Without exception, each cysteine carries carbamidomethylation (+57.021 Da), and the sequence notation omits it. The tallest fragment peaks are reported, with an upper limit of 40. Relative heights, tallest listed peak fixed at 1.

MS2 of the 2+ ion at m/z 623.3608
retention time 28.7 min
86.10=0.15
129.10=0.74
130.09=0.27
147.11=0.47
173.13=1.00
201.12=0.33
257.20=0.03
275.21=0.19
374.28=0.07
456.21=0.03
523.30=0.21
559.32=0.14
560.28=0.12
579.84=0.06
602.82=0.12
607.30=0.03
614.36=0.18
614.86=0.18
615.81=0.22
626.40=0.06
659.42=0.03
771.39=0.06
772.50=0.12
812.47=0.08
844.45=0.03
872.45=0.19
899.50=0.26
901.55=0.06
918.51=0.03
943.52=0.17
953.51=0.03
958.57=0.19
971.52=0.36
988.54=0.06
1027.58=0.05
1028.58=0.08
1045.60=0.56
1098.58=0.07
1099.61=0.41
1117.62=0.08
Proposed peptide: SLSGELREVKK
Reliability: high
Other possibilities: -
Formula: C53H96N16O18
Error: -1.4 ppm
Backbone bonds with an ion: 9 of 10
Species: Homo sapiens
Neutral mass: 1244.707 Da
Order taken from the database: R7-E8
Explained peaks: 147.11 is y1; 275.21 is y2; 374.28 is y3; 659.42 is y5; 772.50 is y6; 901.55 is y7; 958.57 is y8; 1045.60 is y9; 523.30 is y9++; 579.84 is y10++; 201.12 is b2; 872.45 is b8; 971.52 is b9; 1099.61 is b10; 129.10 is y1-H2O; 130.09 is y1-NH3; 257.20 is y2-H2O; 1027.58 is y9-H2O; 1028.58 is y9-NH3; 456.21 is b5-H2O; 953.51 is b9-H2O; 173.13 is a2; 844.45 is a8; 943.52 is a9; 614.36 is precursor-H2O++; 86.10 is imm L/I; 614.86 is precursor-H2O++ isotope

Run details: The sample material stems from Homo sapiens. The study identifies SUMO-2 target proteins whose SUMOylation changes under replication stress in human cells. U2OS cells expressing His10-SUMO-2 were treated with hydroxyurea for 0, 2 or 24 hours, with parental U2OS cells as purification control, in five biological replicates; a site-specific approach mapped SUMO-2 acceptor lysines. Experimental condition: strain: U2OS; treatment: hydroxyurea; time: 2 h; extract: His10-SUMO-2 conjugate purification (denaturing). Digestion was done with trypsin. MS2 fragmentation method: HCD.